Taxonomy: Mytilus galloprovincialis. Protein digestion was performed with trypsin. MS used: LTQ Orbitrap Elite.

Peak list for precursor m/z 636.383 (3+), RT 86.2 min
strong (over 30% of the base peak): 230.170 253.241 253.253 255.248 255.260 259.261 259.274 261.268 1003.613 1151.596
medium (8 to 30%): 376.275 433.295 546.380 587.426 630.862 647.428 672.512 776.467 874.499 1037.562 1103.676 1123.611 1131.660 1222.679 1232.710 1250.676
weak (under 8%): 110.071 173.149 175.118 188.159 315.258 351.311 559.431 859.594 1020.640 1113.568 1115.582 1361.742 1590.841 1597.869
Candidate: (tmt)-K(tmt)ITSDQETLGK(tmt)
Reliability: almost certain, 99%
Monoisotopic mass: 1906.1344 Da; Intensity explained: 24%; Bond coverage: 7 of 10; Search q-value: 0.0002; Source protein: Methyltransferase FkbM domain-containing protein (MGAL_10B030507, A0A8B6GAS4); Species: Mytilus galloprovincialis; Neutral mass: 1906.127 Da; Order not fixed by the main ion series: I2-D5
Annotated peaks: 230.170 (intact tag) | 376.275 (y1) | 433.295 (y2) | 546.380 (y3) | 559.431 (a1) | 587.426 (b1) | 630.862 (b7++) | 647.428 (y4) | 672.512 (a2) | 776.467 (y5) | 1003.613 (b5)